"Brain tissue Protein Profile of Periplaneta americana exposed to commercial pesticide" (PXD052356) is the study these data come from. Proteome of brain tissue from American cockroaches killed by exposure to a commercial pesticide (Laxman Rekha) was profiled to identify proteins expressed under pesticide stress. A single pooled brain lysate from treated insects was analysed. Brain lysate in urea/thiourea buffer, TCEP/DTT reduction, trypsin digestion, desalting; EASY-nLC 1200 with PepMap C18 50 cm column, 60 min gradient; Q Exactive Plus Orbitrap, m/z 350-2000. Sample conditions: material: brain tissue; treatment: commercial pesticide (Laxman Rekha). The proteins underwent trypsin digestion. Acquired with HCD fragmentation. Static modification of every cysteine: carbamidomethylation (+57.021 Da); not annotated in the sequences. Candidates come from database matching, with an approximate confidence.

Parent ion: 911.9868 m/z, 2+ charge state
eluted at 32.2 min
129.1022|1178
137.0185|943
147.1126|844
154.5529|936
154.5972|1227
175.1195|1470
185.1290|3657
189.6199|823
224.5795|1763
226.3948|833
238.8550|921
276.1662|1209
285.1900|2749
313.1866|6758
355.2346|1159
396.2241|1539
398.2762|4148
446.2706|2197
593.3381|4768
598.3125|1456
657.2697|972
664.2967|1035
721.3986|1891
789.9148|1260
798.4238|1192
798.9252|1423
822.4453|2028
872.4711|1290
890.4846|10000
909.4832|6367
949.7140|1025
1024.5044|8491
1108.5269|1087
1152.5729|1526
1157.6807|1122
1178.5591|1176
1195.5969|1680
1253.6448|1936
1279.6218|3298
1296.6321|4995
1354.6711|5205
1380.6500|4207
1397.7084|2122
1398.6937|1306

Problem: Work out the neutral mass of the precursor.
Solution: 1821.959 Da, where the mass equals 2 times (m/z − 1.00728).

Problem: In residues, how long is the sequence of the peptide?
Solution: The peptide is 17 residues long.

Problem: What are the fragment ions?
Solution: y1 +R 175.1195; y2 +T 276.1662; y4 +GI 446.2706; y5 +F 593.3381; y6 +Q 721.3986; y7 +T 822.4453; y8 +S 909.4832; y9 +D 1024.5044; y10 +K(carb) 1195.5969; y10²⁺ 598.3125; y11 +T 1296.6321; y12 +T 1397.7084; b2 +IA 185.1290; b4 +AG 313.1866; y10-NH3 1178.5591; y11-NH3 1279.6218; y12-NH3 1380.6500; a4 285.1900

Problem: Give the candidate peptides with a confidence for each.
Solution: IAAGLTTK(carb)DSTQFGITR
How sure: 0.90

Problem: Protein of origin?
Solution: Reverse transcriptase domain-containing protein (ANN_23942, A0ABQ8S1S1), residues 461 to 477.

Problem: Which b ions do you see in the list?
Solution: b2 and b4.